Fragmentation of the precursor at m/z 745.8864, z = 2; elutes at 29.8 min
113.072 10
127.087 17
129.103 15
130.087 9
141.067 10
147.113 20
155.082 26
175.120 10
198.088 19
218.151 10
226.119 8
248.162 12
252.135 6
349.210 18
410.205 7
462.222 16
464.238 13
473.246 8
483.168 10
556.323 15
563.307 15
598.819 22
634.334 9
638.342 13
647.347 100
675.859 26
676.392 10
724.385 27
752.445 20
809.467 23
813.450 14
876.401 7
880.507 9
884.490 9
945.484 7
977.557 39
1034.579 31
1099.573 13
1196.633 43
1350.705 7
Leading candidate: [Carbamyl]-PGPPTNAHIVDTTK (almost certain)
Precursor error: +3.8 ppm | Explained intensity: 66% | Cleavages seen: 12 of 13 | Protein: Titin (TTN, Q8WZ42) | Species: Homo sapiens | Neutral mass: 1489.758 Da
Identified fragments:
113.072 10 a1
127.087 17 int. GP-CO
129.103 15 y1-H2O
130.087 9 y1-NH3
141.067 10 b1
147.113 20 y1
155.082 26 int. GP
175.120 10 n/a
198.088 19 b2
218.151 10 n/a
226.119 8 n/a
248.162 12 y2
252.135 6 int. GPP
349.210 18 y3
410.205 7 int. PPTN
462.222 16 n/a
464.238 13 y4
473.246 8 n/a
483.168 10 n/a
556.323 15 n/a
563.307 15 y5
598.819 22 y11++
634.334 9 int. PTNAHI
638.342 13 y12-H2O++
647.347 100 y12++
675.859 26 y13++
676.392 10 y6
724.385 27 n/a
752.445 20 n/a
809.467 23 n/a
813.450 14 y7
876.401 7 n/a
880.507 9 n/a
884.490 9 y8
945.484 7 n/a
977.557 39 n/a
1034.579 31 n/a
1099.573 13 y10
1196.633 43 y11
1350.705 7 y13

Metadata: The sample was obtained from Homo sapiens. Conditions of this sample: clinical group: histologically normal; time: adult; material: heart; extract: basic reversed-phase peptide fractionation; method: basic reversed-phase fractionation, LTQ Orbitrap Velos; fraction: 22. The peptides come from proteins digested with trypsin. The peptide ions were fragmented by HCD.